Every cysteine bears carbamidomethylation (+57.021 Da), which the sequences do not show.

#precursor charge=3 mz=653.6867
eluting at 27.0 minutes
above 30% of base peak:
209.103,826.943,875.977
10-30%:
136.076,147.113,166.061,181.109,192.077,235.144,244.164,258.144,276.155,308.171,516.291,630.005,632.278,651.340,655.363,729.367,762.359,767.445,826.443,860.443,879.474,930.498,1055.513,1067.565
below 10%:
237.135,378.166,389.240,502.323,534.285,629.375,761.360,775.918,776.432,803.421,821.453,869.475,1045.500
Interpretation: AHVTLELQHYHQLLEK [0.99]
Mods: none
Theoretical neutral mass: 1958.0374 Da
Explained intensity: 66%
Backbone bonds with an ion: 12 of 15
Neutral mass: 1958.038 Da
Explained peaks:
147.113,y1
276.155,y2
389.240,y3
502.323,y4
767.445,y6
930.498,y7
1067.565,y8
534.285,y8²⁺
775.918,y12²⁺
826.443,y13²⁺
875.977,y14²⁺
630.005,y15³⁺
209.103,b2
308.171,b3
651.340,b6
729.367,b12²⁺
258.144,y2-H2O
181.109,a2
237.135,internal-HV
136.076,immonium Y
826.943,y13²⁺ M+1

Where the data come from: Species sampled: Homo sapiens. The sample: run type: fraction series; strain: Hep3B; material: cells; health: hepatocellular carcinoma; method: Q Exactive, data-dependent LC-MS/MS; fraction: fraction 9. How were the ions fragmented? By HCD.